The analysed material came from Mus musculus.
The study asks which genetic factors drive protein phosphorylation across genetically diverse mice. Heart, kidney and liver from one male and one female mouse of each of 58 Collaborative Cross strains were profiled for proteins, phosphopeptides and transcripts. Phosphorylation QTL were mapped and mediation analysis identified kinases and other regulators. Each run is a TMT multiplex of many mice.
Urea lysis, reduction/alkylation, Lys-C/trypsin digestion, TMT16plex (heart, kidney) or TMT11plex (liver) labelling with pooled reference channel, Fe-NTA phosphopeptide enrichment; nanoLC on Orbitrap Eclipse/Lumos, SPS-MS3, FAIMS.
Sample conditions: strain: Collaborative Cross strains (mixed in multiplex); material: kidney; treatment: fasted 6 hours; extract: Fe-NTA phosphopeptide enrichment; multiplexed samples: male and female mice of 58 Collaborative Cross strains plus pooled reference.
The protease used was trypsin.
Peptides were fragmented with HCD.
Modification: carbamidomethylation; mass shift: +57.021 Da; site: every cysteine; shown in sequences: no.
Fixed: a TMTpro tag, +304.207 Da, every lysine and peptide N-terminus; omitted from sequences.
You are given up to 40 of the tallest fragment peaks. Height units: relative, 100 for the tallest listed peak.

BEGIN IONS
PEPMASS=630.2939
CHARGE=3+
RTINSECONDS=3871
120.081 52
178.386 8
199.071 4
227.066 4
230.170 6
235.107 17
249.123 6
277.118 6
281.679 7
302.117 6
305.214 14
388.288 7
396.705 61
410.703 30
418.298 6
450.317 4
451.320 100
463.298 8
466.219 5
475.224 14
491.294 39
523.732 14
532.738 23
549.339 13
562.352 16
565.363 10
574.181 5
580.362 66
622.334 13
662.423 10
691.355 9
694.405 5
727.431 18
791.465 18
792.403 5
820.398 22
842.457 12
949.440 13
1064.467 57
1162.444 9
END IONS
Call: WMS(+79.97)EEDFEK (almost certain, 99%)
Modifications: phosphorylation on S3 | Chemical formula: C69[13C]14H124N13[15N]4O28PS | Calculated mass: 1887.8611 Da | Precursor mass error: -0.7 ppm | Share of listed intensity explained: 63% | Species: Mus musculus | Precursor neutral mass: 1887.860 Da | Order taken from the database: S3-E5
What each peak is: 120.081 [F immonium] | 249.123 [int FE-CO] | 277.118 [int FE] | 281.679 [y2-H2O++] | 305.214 [cleaved tag] | 451.320 [y1+] | 463.298 [a1+] | 491.294 [b1+] | 562.352 [y2-H2O+] | 580.362 [y2+] | 622.334 [b2+] | 691.355 [b3-H3PO4+] | 727.431 [y3+] | 820.398 [b4-H3PO4+] | 842.457 [y4+] | 949.440 [b5-H3PO4+] | 1064.467 [b6-H3PO4+] | 1162.444 [b6+]